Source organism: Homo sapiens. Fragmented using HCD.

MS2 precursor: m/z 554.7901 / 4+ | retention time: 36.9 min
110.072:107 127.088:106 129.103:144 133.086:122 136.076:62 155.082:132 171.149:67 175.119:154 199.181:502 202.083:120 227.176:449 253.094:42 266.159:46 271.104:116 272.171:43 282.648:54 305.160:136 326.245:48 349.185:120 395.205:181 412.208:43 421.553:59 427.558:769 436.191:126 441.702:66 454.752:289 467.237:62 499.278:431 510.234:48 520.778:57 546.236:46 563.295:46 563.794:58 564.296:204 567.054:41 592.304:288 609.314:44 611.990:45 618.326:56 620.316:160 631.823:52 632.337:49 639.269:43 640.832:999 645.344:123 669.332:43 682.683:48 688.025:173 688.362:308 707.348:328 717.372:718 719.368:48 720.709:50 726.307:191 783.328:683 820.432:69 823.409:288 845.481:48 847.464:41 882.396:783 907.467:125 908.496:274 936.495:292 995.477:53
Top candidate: GPQTRPEGIPGSGHKPNSMLR
Confidence in the match: 99%
PTMs: none
Formula: C93H154N32O29S
Mass error: +1.5 ppm
From protein: MAP3K12-binding inhibitory protein 1 (MBIP, Q9NS73)
Neutral mass: 2215.131 Da
Stretches of unproven order: G1-P2, T4-G8, S12-K15, N17-L20
Ions assigned: 110.07 immonium H; 127.09 a2; 155.08 b2; 175.12 y1; 202.08 int NS; 395.21 y11^3; 412.21 b8^2; 427.56 y12^3; 563.79 y10^2; 592.30 y11^2; 620.32 y5; 631.82 y12-18^2; 640.83 y12^2; 645.34 y18^3; 688.03 y19^3; 688.36 y13-18^2; 717.37 y6; 823.41 b8; 908.50 a9; 936.50 b9